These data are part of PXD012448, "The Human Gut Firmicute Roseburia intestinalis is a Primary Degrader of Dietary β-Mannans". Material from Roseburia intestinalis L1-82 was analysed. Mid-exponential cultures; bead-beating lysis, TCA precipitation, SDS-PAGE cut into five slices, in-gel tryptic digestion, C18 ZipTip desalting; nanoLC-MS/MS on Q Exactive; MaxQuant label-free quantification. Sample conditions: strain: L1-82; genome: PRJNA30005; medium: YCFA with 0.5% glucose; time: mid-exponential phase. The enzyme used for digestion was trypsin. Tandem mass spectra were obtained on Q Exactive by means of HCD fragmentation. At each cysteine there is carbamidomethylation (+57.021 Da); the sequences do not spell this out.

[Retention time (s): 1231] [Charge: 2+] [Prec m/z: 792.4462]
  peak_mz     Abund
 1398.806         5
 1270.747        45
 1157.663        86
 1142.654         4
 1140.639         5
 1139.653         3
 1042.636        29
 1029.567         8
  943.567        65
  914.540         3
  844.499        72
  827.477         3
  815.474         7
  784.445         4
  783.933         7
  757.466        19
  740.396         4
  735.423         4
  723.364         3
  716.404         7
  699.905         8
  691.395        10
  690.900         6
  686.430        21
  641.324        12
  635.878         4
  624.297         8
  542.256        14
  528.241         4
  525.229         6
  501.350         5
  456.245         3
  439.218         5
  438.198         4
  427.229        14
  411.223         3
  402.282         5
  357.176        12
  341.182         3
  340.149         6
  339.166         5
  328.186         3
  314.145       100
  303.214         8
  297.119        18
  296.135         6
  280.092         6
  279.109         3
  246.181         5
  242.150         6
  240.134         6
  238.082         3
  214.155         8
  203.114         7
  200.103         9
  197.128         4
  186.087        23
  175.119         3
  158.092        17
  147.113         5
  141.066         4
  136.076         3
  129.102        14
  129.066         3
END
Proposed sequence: NAQIDVVSAGQVVRK, confident
Modifications: none
Calculated monoisotopic mass: 1582.8791 Da
Mass error: -0.8 ppm
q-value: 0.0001
Source protein: Membrane-associated protease 1 (RIL182_02786, C7GEF0)
Species: Roseburia intestinalis
Neutral mass: 1582.878 Da
Peak assignments: 129.07 (internal-AG) | 129.10 (y1-H2O) | 147.11 (y1) | 158.09 (a2) | 186.09 (b2) | 200.10 (internal-AQ) | 214.16 (internal-QI-CO) | 242.15 (internal-QI) | 296.14 (b3-H2O) | 297.12 (b3-NH3) | 303.21 (y2) | 314.15 (b3) | 328.19 (internal-IDV) | 357.18 (internal-QID) | 402.28 (y3) | 427.23 (b4) | 456.25 (internal-QIDV) | 501.35 (y4) | 525.23 (b5-NH3) | 542.26 (b5) | 624.30 (b6-NH3) | 635.88 (y12++) | 641.32 (b6) | 686.43 (y6) | 690.90 (y13-H2O++) | 691.40 (y13-NH3++) | 699.91 (y13++) | 723.36 (b7-NH3) | 735.42 (y14++) | 740.40 (b7) | 757.47 (y7) | 783.93 (parent-NH3++) | 827.48 (y8-NH3) | 844.50 (y8) | 943.57 (y9) | 1042.64 (y10) | 1139.65 (y11-H2O) | 1140.64 (y11-NH3) | 1157.66 (y11) | 1270.75 (y12) | 1398.81 (y13)